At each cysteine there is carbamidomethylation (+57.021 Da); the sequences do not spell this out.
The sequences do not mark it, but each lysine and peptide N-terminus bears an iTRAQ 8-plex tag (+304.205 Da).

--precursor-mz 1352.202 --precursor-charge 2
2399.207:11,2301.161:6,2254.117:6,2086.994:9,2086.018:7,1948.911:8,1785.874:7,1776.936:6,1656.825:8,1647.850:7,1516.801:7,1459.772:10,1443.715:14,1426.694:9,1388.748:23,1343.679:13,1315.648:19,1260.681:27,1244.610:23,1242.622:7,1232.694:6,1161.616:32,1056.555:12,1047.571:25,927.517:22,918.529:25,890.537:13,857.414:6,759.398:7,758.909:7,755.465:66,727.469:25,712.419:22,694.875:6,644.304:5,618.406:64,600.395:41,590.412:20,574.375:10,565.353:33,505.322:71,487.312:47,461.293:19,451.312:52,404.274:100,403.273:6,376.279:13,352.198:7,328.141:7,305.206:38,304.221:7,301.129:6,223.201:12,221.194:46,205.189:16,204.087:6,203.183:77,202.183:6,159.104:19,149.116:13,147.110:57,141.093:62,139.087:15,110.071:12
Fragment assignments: 451.312 [y1], 565.353 [y2], 712.419 [y3], 927.517 [y5], 1056.555 [y6], 1244.610 [y8], 1315.648 [y9], 1443.715 [y10], 1656.825 [y12], 1785.874 [y13], 1948.911 [y14], 2086.018 [y15], 404.274 [b1], 505.322 [b2], 618.406 [b3], 755.465 [b4], 918.529 [b5], 1047.571 [b6], 1161.616 [b7], 1260.681 [b8], 1388.748 [b9], 694.875 [b9²⁺], 1459.772 [b10], 1516.801 [b11], 758.909 [b11²⁺], 1647.850 [b12], 1426.694 [y10-NH3], 487.312 [b2-H2O], 600.395 [b3-H2O], 376.279 [a1], 590.412 [a3], 727.469 [a4], 890.537 [a5], 1232.694 [a8], 1343.679 [parent-NH3²⁺], 301.129 [HY internal], 352.198 [TIH internal], 110.071 [imm. H]
Assignment: VTIHYENVQAGMESQFNK (confidence 99%)
Mods: only the fixed ones
Molecular formula: C105[13C]14H187N31[15N]2O36S
Monoisotopic mass: 2702.3948 Da
Cleavages seen: 16 of 17
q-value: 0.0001
Precursor neutral mass: 2702.389 Da
Peptide ends: one end was not made by the enzyme
Order not fixed by the main ion series: S14-Q15

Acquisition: Sample source (organism): Penaeus vannamei. Conditions of this sample: material: hepatopancreas; treatment: white spot syndrome virus infection; time: 12 h post infection. Protease for the digest: trypsin. Data were collected on Q Exactive HF.